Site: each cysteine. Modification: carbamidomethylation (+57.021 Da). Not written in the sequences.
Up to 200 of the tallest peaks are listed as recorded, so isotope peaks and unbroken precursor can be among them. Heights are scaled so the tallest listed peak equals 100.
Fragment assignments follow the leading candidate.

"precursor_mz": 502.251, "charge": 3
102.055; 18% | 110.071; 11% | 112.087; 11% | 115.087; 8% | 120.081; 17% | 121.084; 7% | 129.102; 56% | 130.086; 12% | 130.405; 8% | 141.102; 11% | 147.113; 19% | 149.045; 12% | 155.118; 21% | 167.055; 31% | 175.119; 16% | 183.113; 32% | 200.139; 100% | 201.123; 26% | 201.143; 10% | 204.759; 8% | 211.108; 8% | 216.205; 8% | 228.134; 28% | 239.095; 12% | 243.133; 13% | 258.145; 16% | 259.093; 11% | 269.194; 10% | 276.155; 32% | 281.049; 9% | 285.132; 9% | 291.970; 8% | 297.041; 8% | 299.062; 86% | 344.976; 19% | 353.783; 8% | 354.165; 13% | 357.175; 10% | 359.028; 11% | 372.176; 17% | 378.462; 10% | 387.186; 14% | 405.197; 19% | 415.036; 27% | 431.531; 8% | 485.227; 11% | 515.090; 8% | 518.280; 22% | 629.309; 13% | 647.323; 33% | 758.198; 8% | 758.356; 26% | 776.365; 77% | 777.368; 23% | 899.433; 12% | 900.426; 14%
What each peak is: none made
Proposed peptide: no confident match
Neutral mass: 1503.731 Da

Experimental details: Sampled organism(s): Homo sapiens. Experimental condition: material: cultured cells (cell line). The mass spectrometer was Q Exactive HF.